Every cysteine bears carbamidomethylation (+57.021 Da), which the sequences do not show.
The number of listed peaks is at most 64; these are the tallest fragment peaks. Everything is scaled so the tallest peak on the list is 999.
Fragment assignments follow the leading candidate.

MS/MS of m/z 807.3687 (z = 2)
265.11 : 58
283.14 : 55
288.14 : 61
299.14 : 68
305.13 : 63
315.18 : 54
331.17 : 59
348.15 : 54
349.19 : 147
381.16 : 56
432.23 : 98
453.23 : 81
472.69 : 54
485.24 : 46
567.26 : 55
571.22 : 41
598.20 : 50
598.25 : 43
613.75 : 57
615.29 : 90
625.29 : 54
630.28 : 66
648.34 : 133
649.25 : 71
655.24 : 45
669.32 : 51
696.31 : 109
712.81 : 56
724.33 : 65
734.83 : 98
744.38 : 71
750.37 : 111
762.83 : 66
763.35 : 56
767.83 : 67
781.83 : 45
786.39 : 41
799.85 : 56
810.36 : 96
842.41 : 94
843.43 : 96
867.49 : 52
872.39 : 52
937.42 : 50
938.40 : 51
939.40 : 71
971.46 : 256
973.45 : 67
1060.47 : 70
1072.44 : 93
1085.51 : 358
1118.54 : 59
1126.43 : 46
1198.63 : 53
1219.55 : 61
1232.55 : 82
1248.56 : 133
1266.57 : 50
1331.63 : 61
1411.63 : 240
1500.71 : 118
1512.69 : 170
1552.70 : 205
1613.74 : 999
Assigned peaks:
- 648.34: y5
- 842.41: y7
- 971.46: y8
- 1085.51: y9
- 1248.56: y10
- 1411.63: y11
- 1512.69: y12
- 1126.43: b9
- 1613.74: p
Likeliest peptide: TTYYNEGHCVLEK - 0.99
Calculated mass: 1612.7192 Da | Precursor error: +2.3 ppm | From protein: Epididymal-specific lipocalin-5 (Lcn5, A2AJB7) | Residues: 81-93 | Species: Mus musculus | Order not shown by the fragments: G7-H8, V10-K13

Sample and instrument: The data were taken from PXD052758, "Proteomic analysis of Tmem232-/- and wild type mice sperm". The sample material stems from Mus musculus. The study asks how loss of the transmembrane protein TMEM232 causes immotile, malformed sperm and male infertility in mice. Sperm from caudal epididymides of three Tmem232 knockout and three wild-type adult mice were compared by TMT-labelled quantitative proteomics. Sample details: material: sperm from caudal epididymis; time: 8 weeks old; multiplexed genotypes: Tmem232 knockout and wild type. Protein cleavage by trypsin. The data come from timsTOF Pro. Fragments with a clear isotope pattern were recalculated as singly charged ions.